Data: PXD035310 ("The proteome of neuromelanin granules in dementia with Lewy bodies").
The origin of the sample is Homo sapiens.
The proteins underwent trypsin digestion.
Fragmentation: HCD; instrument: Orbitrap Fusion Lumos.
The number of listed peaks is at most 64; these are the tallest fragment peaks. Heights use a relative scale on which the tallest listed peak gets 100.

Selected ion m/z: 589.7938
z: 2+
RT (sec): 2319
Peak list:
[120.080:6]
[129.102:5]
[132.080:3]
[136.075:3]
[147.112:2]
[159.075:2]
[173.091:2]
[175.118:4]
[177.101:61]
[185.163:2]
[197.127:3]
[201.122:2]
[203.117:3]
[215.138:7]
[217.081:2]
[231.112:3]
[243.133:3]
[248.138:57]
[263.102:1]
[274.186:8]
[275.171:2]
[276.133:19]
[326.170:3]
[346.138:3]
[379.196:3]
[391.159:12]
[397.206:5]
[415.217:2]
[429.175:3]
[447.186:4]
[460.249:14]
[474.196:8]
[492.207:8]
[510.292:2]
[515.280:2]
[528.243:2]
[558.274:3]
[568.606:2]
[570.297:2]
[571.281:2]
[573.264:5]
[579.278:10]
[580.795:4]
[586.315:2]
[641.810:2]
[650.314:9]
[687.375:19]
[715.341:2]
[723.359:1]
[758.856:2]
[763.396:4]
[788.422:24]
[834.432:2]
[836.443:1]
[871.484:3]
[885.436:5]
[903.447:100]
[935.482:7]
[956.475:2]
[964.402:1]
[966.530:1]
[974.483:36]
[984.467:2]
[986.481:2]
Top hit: (+57.02)-FADTVQGEVR
Estimated probability: 0.80
Peak annotations: 120.080 is imm F, 175.118 is y1, 177.101 is a1, 201.122 is int TV, 217.081 is int DT, 248.138 is a2, 274.186 is y2, 276.133 is b2, 391.159 is b3, 460.249 is y4, 474.196 is b4-H2O, 492.207 is b4, 570.297 is y5-H2O, 571.281 is y5-NH3, 573.264 is b5-H2O, 687.375 is y6, 788.422 is y7, 885.436 is y8-H2O, 903.447 is y8, 956.475 is y9-H2O, 974.483 is y9